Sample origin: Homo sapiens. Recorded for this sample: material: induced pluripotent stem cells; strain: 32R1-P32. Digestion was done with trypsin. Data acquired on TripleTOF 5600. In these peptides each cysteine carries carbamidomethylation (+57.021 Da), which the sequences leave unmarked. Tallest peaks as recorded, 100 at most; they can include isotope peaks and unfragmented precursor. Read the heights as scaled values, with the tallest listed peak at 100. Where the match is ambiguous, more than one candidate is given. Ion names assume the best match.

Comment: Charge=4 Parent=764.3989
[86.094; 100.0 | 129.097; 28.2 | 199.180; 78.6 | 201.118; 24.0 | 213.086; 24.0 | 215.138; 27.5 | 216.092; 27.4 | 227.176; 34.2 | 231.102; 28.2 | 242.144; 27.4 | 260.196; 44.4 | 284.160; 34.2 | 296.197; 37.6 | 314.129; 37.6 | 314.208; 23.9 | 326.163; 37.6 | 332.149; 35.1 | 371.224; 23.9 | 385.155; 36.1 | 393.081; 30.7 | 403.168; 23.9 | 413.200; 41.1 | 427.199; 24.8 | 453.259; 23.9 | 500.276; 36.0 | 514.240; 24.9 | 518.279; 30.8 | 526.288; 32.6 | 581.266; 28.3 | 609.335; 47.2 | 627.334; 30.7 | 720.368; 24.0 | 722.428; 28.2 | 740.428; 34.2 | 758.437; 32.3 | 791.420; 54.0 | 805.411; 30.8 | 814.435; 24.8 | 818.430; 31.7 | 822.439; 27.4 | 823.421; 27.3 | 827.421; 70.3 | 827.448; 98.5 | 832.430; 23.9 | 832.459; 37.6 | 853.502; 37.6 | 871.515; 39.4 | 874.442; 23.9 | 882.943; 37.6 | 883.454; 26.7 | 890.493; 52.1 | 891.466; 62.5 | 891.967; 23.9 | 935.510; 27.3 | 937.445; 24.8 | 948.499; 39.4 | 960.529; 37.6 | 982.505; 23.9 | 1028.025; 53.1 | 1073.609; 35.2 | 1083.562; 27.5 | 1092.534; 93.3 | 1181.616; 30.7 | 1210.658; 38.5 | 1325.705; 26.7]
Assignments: 86.094 -> Imm-L/I, 199.180 -> a2, 215.138 -> int. LT, 227.176 -> b2, 260.196 -> y2, 296.197 -> b3-H2O, 314.208 -> b3, 371.224 -> y3-H2O, 385.155 -> int. IEC-H2O, 403.168 -> int. IEC, 500.276 -> y4-H2O, 518.279 -> y4, 740.428 -> b7-H2O, 758.437 -> b7, 814.435 -> y7-H2O, 818.430 -> y14-H2O 2+, 827.421 -> y14 2+, 832.430 -> y7, 853.502 -> b8-H2O, 871.515 -> b8, 882.943 -> y15-NH3 2+, 891.466 -> y15 2+, 891.967 -> y15 2+ isotope, 982.505 -> b17-H2O 2+, 1028.025 -> y17 2+, 1092.534 -> y18 2+, 1210.658 -> y10
Peptide: ILSLTETIECLQTNIDHLQSQVEELK (good)
PTMs: only the fixed ones
Chemical formula: C131H220N34O47S
Calculated monoisotopic mass: 3053.5591 Da
Precursor mass error: +2.4 ppm
Intensity explained: 47%
Bonds covered: 11 of 25
Species: Homo sapiens
Neutral mass: 3053.566 Da
Stretches of unproven order: L4-T7, C10-L11, T13-D16, H17-Q19, S20-V22, L25-K26